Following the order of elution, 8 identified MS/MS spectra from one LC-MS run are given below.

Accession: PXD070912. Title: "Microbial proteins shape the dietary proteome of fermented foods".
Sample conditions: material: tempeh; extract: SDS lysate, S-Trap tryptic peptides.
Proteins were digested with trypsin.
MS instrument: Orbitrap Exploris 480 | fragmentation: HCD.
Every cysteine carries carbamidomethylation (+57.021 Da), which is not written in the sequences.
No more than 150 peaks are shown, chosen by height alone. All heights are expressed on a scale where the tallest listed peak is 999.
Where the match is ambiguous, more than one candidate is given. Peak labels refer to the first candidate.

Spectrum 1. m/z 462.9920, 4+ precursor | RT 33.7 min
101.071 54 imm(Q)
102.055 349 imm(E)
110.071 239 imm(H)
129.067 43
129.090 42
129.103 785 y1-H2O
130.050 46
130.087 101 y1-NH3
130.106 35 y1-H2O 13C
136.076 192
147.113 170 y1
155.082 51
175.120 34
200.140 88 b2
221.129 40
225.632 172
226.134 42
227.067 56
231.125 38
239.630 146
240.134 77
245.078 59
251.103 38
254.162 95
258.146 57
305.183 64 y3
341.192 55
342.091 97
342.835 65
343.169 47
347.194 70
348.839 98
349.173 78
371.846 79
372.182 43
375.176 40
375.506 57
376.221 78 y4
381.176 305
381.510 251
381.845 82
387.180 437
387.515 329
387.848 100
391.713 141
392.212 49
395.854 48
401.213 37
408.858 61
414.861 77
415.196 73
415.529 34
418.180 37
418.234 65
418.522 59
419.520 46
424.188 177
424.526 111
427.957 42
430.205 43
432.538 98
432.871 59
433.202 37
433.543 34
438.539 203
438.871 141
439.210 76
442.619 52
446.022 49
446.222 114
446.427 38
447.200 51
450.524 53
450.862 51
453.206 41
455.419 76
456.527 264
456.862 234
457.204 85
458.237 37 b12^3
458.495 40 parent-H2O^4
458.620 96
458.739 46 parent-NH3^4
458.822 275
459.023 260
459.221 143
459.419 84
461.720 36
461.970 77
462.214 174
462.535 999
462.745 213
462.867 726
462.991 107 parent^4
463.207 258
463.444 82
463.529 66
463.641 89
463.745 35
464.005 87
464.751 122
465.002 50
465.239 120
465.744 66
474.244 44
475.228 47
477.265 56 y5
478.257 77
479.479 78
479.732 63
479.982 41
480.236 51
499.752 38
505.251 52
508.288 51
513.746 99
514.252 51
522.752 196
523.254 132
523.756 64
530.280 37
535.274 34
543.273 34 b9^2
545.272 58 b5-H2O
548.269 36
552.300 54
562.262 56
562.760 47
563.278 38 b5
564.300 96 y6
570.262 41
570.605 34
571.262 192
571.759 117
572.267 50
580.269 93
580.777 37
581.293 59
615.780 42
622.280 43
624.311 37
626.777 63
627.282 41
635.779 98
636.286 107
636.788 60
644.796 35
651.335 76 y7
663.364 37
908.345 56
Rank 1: AKTFDEKHQLSSTASAK
Estimated confidence: high, 90%
Could also be: none in contention

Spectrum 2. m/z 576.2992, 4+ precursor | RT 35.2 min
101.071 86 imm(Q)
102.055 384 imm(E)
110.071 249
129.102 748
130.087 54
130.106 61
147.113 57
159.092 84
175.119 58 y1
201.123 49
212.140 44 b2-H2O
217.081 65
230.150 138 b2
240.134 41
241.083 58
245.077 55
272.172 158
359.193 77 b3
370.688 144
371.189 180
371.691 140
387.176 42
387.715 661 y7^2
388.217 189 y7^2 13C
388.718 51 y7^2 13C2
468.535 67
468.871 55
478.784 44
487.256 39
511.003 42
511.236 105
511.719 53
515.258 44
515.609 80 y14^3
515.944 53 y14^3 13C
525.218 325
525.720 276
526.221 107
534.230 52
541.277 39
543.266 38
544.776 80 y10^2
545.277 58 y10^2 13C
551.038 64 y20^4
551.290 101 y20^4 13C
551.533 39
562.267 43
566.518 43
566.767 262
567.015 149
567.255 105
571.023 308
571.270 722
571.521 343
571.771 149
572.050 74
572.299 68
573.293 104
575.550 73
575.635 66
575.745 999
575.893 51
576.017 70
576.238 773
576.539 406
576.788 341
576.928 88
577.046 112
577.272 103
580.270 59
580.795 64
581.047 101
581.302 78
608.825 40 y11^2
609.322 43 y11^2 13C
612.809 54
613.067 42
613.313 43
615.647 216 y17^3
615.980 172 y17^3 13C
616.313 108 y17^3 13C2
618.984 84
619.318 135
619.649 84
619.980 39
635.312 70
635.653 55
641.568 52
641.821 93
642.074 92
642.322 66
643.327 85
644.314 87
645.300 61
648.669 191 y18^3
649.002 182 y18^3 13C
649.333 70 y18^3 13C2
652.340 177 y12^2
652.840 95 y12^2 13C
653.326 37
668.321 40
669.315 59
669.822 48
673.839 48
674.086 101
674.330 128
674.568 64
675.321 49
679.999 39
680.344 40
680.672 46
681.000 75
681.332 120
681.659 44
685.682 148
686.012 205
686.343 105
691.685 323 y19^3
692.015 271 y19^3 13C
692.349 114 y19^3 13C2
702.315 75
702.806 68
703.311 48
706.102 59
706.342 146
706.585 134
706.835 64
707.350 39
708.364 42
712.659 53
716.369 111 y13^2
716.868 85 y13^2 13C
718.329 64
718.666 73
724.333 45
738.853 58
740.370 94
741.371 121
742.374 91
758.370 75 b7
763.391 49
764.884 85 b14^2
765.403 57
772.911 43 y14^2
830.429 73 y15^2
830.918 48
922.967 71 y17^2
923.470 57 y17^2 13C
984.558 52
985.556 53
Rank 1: TKEVGQDIQSKAQDTREAAAR
Estimated confidence: very high, 99%
Could also be: none in contention

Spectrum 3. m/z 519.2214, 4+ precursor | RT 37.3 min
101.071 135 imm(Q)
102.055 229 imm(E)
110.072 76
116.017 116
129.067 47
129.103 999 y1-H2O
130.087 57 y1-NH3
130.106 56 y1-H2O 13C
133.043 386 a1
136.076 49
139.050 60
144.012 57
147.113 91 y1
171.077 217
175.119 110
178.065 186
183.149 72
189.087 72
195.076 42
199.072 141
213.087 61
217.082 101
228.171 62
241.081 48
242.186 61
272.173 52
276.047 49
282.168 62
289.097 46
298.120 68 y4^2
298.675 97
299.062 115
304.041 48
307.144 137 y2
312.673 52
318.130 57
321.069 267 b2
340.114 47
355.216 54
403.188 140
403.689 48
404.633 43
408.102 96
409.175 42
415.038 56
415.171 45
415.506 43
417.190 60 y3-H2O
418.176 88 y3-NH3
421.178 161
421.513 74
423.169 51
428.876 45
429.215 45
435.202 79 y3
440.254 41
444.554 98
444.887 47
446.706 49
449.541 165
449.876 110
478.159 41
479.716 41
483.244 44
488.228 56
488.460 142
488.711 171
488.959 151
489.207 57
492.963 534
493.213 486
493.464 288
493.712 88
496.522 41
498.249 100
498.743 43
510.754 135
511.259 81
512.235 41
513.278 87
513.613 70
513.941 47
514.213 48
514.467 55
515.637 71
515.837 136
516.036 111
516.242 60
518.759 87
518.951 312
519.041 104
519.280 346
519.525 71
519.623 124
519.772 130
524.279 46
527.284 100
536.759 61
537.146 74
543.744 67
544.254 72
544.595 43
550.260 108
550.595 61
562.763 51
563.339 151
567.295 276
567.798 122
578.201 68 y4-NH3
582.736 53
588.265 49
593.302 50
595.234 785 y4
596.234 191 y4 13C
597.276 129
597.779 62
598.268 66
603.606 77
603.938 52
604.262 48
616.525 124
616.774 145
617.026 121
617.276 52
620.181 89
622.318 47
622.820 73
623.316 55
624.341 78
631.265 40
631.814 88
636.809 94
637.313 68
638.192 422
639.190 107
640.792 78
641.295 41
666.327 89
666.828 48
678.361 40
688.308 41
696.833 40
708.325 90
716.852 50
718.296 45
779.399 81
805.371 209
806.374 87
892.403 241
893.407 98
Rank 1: CCTEMSELRSPKCQCK
Estimated confidence: high, 90%
Could also be: none in contention

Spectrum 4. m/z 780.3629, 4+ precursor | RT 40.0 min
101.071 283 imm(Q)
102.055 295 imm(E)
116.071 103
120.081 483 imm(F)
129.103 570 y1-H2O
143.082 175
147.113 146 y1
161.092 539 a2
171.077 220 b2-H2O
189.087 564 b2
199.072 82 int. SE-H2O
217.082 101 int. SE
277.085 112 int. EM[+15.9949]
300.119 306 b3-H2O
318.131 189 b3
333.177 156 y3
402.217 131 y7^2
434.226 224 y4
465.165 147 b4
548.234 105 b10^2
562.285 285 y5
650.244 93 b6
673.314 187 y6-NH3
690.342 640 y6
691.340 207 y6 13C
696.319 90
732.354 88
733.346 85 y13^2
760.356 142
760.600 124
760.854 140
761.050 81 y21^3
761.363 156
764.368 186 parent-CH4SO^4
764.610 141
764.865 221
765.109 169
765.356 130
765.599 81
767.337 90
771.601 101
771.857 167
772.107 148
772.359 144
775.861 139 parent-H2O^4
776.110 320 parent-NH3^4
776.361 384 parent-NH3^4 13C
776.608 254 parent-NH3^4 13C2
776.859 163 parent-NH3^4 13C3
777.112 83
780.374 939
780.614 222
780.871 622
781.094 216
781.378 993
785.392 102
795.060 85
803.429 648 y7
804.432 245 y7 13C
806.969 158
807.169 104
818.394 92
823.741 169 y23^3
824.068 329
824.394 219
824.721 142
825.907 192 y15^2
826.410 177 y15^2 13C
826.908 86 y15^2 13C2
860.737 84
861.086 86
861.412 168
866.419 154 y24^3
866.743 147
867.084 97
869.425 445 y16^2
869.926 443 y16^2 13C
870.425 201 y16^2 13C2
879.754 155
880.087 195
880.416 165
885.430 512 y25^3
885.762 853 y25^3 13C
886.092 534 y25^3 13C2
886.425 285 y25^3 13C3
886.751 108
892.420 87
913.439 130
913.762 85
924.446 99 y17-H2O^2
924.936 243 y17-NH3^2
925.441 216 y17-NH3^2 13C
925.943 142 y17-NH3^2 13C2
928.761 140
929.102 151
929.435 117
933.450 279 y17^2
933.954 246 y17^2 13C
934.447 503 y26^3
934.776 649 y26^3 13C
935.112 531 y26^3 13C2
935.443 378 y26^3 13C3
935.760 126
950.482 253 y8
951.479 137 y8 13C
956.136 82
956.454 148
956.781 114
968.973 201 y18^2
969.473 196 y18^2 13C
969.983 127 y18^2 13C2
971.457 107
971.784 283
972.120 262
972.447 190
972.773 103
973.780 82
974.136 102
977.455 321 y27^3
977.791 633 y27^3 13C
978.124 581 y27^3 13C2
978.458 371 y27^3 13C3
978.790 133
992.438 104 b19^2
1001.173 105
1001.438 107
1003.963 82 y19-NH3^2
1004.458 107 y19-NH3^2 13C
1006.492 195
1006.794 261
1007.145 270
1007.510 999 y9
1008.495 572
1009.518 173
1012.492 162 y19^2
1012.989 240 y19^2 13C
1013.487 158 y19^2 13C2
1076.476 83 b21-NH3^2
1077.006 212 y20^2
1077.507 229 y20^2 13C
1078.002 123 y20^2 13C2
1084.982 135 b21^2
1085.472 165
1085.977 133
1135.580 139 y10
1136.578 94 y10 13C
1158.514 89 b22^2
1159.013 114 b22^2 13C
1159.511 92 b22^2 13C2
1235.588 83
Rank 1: TSEM[+15.9949]GQSTKESAQSGKDNTQGFLQQTGEK
Estimated confidence: very high, 99%
Could also be: none in contention

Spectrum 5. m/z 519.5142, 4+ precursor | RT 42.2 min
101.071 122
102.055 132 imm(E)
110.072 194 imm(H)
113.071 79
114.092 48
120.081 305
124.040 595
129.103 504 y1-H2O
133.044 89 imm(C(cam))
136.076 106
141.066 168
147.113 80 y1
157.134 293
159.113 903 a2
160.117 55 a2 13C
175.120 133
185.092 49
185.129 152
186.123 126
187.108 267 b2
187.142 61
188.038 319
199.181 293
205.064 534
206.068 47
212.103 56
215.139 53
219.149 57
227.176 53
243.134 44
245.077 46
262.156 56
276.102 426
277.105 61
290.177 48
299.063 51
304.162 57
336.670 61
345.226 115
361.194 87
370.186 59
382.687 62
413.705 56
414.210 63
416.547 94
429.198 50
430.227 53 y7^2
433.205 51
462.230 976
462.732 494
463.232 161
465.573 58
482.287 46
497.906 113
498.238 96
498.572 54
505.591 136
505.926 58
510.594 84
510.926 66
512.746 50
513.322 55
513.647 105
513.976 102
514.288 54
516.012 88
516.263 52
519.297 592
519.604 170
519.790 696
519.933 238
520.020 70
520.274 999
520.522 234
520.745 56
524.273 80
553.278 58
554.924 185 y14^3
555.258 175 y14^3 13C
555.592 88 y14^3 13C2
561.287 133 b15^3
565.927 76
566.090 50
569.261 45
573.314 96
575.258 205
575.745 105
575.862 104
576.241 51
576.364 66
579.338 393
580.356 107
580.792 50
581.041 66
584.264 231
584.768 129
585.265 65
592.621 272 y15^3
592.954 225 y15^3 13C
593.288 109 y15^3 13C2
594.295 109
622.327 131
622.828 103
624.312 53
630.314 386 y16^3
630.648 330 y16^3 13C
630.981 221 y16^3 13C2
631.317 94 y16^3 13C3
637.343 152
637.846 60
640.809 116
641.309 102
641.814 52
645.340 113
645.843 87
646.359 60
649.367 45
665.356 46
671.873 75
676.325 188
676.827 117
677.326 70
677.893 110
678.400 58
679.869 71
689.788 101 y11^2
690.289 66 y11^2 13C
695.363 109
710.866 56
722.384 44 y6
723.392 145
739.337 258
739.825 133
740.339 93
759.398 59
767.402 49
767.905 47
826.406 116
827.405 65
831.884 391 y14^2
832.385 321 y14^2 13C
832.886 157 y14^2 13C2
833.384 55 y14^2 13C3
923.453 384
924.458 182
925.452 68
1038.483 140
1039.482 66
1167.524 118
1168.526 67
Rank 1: SVLIGKVDCDEHKSLCSK
Estimated confidence: high, 90%
Could also be: none in contention
Likely also present: GM[+15.9949]AIEDPSCPHGIR, 3+, precursor 519.24. Ions: 175.120 is y1 | 205.064 is b2 | 276.102 is b3 | 345.226 is y3 | 482.287 is y4 | 579.338 is y5 | 923.453 is y8 | 1038.483 is y9 | 1167.524 is y10

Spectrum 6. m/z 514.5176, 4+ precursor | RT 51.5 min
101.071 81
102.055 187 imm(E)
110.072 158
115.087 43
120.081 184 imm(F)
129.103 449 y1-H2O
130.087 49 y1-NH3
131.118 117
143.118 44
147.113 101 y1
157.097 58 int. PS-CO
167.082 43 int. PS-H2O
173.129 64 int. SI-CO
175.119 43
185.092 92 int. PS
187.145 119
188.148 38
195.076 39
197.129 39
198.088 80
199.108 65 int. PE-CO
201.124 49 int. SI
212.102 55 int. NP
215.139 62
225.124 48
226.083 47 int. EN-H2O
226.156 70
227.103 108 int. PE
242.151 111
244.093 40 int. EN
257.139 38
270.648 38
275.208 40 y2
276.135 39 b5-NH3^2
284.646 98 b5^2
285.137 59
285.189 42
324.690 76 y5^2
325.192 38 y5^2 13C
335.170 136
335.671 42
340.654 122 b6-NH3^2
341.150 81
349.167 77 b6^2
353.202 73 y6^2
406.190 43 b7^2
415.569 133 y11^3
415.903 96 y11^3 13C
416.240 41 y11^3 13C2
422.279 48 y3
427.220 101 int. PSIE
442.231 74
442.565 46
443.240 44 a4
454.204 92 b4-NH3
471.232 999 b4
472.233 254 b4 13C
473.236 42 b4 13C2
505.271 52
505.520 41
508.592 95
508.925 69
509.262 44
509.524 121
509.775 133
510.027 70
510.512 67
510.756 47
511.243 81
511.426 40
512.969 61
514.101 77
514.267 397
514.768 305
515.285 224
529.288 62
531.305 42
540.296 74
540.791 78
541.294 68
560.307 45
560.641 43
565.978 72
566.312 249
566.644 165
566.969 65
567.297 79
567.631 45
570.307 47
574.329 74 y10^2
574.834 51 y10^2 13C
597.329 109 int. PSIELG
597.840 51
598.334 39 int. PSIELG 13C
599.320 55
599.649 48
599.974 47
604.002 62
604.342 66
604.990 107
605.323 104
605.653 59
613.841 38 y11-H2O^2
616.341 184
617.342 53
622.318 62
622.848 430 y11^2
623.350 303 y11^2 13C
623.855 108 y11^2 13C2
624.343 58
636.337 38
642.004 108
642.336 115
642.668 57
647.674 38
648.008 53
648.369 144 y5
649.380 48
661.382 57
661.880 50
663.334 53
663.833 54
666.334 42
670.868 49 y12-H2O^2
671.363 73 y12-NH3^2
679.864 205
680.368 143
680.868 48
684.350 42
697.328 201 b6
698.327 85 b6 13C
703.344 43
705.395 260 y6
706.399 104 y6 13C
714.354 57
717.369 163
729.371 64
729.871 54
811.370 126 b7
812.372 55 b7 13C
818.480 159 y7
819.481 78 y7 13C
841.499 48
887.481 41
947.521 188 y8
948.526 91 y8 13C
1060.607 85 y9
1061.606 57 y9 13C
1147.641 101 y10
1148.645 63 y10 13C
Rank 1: ARENPENPSIELGPEFKK
Estimated confidence: very high, 99%
Could also be: none in contention

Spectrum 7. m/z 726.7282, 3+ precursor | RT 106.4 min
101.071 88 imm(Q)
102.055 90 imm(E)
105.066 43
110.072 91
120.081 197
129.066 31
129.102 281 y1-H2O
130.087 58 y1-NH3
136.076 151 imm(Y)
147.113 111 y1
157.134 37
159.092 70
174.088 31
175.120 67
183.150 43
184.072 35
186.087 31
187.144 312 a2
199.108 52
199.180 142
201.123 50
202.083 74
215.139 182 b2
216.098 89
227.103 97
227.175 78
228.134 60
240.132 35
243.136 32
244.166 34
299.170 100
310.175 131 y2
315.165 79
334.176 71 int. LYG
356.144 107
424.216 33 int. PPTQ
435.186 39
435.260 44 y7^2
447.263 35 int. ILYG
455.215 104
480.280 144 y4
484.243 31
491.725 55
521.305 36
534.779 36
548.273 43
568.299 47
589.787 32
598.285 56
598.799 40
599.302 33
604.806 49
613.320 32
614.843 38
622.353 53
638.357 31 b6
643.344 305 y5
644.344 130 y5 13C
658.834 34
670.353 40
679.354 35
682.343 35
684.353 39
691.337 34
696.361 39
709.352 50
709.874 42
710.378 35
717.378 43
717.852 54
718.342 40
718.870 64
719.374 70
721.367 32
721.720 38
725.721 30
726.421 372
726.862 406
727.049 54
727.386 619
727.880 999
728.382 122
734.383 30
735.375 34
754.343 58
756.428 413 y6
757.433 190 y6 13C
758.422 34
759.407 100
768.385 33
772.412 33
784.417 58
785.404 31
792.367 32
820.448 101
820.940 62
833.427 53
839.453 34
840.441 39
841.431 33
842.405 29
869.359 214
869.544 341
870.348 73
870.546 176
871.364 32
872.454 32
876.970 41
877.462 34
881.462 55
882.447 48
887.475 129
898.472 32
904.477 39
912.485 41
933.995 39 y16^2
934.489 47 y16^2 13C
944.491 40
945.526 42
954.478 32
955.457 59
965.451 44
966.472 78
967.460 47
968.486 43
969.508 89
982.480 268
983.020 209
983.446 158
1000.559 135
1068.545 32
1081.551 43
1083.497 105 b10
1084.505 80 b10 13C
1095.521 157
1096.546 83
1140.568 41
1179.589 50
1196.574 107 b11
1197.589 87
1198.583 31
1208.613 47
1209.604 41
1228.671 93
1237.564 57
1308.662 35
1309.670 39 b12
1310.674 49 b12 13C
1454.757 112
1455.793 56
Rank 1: TLPPTQSNEDLLILYGLYK
Estimated confidence: very high, 99%
Could also be: none in contention

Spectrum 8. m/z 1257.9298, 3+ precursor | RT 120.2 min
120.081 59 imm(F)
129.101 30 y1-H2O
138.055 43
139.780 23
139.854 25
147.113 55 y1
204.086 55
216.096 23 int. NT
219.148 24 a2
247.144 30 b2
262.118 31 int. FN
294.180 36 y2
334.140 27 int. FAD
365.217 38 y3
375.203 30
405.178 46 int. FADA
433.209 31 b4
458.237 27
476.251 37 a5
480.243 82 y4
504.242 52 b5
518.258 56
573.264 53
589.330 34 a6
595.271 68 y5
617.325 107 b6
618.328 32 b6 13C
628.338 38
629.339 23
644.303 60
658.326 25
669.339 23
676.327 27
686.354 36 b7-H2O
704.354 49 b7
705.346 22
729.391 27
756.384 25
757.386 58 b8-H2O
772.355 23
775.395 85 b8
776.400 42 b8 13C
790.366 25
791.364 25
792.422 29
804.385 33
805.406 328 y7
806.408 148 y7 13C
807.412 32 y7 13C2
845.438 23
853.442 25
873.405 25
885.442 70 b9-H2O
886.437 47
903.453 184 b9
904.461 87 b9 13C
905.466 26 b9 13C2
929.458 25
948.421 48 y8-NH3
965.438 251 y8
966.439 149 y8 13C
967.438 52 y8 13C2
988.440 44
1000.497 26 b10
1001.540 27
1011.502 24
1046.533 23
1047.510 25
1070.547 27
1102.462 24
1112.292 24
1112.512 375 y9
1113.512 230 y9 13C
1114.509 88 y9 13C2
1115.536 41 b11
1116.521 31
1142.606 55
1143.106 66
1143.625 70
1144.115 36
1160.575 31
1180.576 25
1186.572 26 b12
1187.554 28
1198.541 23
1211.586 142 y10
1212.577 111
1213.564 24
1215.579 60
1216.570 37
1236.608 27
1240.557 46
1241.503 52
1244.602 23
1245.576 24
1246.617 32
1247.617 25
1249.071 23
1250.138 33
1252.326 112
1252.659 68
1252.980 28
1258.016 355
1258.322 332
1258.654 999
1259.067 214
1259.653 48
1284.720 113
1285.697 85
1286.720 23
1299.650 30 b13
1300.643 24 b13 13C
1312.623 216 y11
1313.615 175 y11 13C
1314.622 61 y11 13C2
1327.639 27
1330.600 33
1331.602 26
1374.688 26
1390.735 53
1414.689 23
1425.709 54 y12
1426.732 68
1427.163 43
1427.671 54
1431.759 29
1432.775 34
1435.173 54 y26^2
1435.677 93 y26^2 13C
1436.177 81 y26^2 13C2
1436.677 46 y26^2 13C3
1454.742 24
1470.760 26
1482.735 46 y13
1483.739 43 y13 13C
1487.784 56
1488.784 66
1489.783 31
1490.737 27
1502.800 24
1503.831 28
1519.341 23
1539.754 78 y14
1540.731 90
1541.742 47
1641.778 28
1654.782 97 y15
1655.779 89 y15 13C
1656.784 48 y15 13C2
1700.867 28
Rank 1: VFADALSAQPDALNTFNDNLDGGLTVFCPLDDAFK
Estimated confidence: very high, 99%
Could also be: none in contention